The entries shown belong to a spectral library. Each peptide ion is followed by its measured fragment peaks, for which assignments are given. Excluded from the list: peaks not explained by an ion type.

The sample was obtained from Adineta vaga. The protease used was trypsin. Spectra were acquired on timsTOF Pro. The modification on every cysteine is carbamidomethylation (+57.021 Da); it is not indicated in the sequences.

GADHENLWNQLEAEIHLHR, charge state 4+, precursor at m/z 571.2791
243.109 108 int(NQ)
243.134 58 int(LE)
312.178 178 y_2
356.196 77 int(NQL)
402.728 90 y_6^2
425.265 112 y_3
493.764 152 y_8-18^2
502.771 208 y_8^2
510.193 93 b_5
545.298 86 y_4-17
559.310 436 y_9^2
562.318 579 y_4
583.256 83 b_10^2
614.828 262 y_10-17^2
623.341 127 y_10^2
624.237 525 b_6
671.852 191 y_11-17^2
675.407 251 y_5
680.360 546 y_11^2
709.328 163 a_7
720.297 84 b_7-17
737.318 999 b_7
804.445 239 y_6
875.487 444 y_7
923.400 285 b_8
1004.527 219 y_8
1117.618 98 y_9
Conf.: 99%

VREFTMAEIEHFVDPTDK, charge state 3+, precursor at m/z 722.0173
442.233 141 y_4-18
460.240 969 y_4
479.736 90 y_8^2
482.730 42 b_8^2
672.328 391 b_11^2
674.337 172 y_6
700.843 47 y_12^2
701.349 70 y_12^2 M+1
716.015 107 prec-18^3
745.858 199 b_12^2
746.359 217 b_6-18
764.373 110 b_6
795.390 111 b_13^2
795.894 124 b_13^2 M+1
821.412 208 y_7
835.410 190 b_7
843.902 58 b_14-18^2
852.909 999 b_14^2
936.460 55 a_8
951.951 60 b_16^2
958.455 177 y_8
964.458 334 b_8
1009.467 80 b_17^2
1009.972 121 b_17^2 M+1
1087.519 100 y_9
1206.588 131 b_10
Conf.: 99%